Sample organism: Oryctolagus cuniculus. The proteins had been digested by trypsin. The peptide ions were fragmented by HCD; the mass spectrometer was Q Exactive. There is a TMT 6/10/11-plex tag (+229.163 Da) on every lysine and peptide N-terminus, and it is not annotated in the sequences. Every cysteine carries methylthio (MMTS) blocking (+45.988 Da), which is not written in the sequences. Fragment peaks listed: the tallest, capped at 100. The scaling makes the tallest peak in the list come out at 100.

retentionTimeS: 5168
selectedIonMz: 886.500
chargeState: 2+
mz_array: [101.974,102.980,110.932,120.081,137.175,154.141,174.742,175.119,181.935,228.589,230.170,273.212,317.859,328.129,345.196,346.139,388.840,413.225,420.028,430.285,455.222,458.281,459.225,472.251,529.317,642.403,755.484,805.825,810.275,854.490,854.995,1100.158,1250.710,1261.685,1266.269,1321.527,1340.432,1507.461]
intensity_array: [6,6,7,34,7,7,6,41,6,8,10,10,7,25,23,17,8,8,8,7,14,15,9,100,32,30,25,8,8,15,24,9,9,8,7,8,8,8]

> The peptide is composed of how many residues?
14 residues.

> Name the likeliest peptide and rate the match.
DLAILLGM[+15.9949]LDPAER 99%

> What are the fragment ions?
175.119,y1
230.170,whole tag
345.196,b1
430.285,a2
455.222,y4-NH3
458.281,b2
472.251,y4
529.317,b3
642.403,b4
755.484,b5
854.490,prec-CH4SO^2+
854.995,prec-CH4SO^2+ isotope
1250.710,y12-CH4SO